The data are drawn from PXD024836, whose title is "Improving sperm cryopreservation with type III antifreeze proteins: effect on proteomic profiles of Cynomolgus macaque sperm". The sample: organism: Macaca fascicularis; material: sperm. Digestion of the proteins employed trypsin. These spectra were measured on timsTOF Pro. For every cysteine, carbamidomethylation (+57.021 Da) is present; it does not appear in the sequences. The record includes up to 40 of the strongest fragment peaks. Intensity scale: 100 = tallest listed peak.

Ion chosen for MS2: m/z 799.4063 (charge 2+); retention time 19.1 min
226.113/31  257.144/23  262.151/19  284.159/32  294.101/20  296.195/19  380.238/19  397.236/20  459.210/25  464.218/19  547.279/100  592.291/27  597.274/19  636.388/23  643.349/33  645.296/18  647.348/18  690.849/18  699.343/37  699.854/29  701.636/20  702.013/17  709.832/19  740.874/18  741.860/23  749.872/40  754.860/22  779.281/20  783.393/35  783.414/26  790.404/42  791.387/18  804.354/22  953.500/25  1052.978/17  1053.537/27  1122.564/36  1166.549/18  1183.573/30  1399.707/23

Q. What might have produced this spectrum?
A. VTTLDN(deam)GLHVASQNK 95%

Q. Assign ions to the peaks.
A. b3-H2O+ (284.16), b4-H2O+ (397.24), y4-NH3+ (459.21), y5+ (547.28), y11++ (592.29), b6+ (645.30), y13-NH3++ (690.85), y13++ (699.34), y14-H2O++ (740.87), y14++ (749.87), y7+ (783.41), prec-H2O++ (790.40), y9+ (953.50), b11+ (1122.56), y11-NH3+ (1166.55), y11+ (1183.57)

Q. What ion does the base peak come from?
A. m/z 547.279 is labelled y5+, which refers to the last 5 residues (ASQNK), charge 1+.

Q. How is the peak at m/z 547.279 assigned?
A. m/z 547.279 = y5+; the last 5 residues (ASQNK), charge 1+.

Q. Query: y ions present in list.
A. y5, y7, y9, y11, y13 and y14.